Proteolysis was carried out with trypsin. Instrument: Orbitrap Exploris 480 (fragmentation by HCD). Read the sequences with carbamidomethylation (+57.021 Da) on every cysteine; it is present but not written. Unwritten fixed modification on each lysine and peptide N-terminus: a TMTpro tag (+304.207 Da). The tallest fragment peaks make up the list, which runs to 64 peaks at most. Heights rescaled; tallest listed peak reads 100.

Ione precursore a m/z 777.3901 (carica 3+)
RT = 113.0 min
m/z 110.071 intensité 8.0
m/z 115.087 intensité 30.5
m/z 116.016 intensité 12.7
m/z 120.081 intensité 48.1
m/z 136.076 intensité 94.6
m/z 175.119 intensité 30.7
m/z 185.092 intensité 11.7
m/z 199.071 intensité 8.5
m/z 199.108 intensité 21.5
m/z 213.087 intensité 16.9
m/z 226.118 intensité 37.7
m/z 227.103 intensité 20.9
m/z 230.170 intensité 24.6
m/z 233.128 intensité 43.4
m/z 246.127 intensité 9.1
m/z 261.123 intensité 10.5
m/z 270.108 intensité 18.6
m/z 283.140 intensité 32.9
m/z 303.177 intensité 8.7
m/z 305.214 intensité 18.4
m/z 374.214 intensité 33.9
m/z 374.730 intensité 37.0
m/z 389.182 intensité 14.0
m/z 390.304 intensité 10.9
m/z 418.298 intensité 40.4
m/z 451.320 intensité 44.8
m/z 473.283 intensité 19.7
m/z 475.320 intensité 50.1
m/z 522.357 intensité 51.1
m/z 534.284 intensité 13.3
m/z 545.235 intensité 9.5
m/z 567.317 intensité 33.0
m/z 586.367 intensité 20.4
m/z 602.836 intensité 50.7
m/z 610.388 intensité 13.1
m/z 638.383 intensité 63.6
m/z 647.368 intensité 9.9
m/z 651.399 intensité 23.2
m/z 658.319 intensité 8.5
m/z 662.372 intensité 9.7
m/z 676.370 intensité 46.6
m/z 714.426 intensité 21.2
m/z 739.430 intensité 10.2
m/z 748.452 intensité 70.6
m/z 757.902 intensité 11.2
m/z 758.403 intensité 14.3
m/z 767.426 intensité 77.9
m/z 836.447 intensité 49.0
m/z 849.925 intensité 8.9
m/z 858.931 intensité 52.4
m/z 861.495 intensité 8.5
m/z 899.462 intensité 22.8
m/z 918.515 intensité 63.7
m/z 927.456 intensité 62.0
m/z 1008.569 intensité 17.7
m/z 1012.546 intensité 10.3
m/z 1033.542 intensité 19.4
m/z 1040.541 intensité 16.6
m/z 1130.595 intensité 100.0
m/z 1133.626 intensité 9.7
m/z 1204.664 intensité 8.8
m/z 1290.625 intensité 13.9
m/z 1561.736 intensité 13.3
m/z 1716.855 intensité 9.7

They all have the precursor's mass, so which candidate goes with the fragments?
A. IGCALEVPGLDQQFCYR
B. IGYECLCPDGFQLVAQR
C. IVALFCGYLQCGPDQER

Answer B: IGYECLCPDGFQLVAQR. Per candidate, the matched b and y ions number 3 for A, 17 for B and 3 for C.

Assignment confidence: 99%
What each peak is: 1130.595: y10 | 136.076: imm(Y) | 767.426: b4 | 918.515: y8 | 638.383: b3 | 927.456: b5 | 475.320: b2 | 120.081: imm(F) | 418.298: b1 | 374.214: y3 | 175.119: y1 | 899.462: a5 | 714.426: y6 | 586.367: y5 | 473.283: y4 | 1033.542: y9 | 270.108: int(PDG) | 305.214: cleaved tag | 213.087: int(PD) | 1040.541: b6 | 1290.625: y11 | 610.388: a3 | 185.092: int(PD-CO) | 390.304: a1 | 1012.546: a6 | 739.430: a4 | 545.235: int(PDGFQ) | 303.177: y2 | 861.495: y7 | 658.319: int(PDGFQL)
Looks chimeric with: RGPFELEAFYSDPQGVPYPEAK (4+), giving 451.320: y1 | 522.357: y2 | 651.399: y3 | 748.452: y4 | 1008.569: y6 | 1133.626: b7 | 1204.664: b8 | 1716.855: b12